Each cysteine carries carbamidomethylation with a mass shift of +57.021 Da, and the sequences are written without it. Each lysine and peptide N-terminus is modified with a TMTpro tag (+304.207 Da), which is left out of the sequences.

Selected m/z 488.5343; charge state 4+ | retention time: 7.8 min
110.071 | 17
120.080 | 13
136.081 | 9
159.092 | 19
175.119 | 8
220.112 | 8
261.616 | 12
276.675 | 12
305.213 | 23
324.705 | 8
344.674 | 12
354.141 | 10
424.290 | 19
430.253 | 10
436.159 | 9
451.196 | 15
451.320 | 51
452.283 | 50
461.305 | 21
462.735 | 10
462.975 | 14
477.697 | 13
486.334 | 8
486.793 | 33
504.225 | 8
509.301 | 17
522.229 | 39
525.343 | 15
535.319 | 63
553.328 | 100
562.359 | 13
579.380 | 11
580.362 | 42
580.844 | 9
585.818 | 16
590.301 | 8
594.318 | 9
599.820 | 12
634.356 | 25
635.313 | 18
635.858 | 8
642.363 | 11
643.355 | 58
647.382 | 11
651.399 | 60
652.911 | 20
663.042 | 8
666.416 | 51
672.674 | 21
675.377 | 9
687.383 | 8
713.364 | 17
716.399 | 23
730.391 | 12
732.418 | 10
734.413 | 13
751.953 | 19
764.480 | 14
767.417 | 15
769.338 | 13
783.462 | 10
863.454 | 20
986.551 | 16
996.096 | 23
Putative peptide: FTLPTDHALAEK - firm, 99%
Modified residues: only the fixed ones | Molecular formula: C77[13C]14H145N17[15N]4O25 | Theoretical neutral mass: 1950.1072 Da | Error: +0.5 ppm | Explained intensity: 59% | Cleavages seen: 8 of 11 | From protein: Metalloreductase STEAP3 (STEAP3, Q658P3) | Residues: 473-484
Annotated peaks:
553.328: b2
535.319: b2-H2O
651.399: y3
643.355: y9 2+
666.416: b3
451.320: y1
452.283: b1
580.362: y2
522.229: internal PTDHA
486.793: y6 2+
634.356: y9-H2O 2+
305.213: intact tag
424.290: a1
635.313: internal PTDHAL
110.071: H immonium
585.818: y8-H2O 2+
525.343: a2
451.196: internal PTDH
764.480: y4
562.359: y2-H2O
120.080: F immonium
354.141: internal TDH
594.318: b8 2+

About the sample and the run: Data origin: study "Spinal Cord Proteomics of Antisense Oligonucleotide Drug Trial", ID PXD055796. Sample source (organism): Homo sapiens. The sample: run type: fraction series; material: spinal cord tissue; extract: high-pH reversed-phase peptide fraction; fraction: 05. The digest was prepared with trypsin. Recorded with HCD fragmentation (instrument: Orbitrap Astral).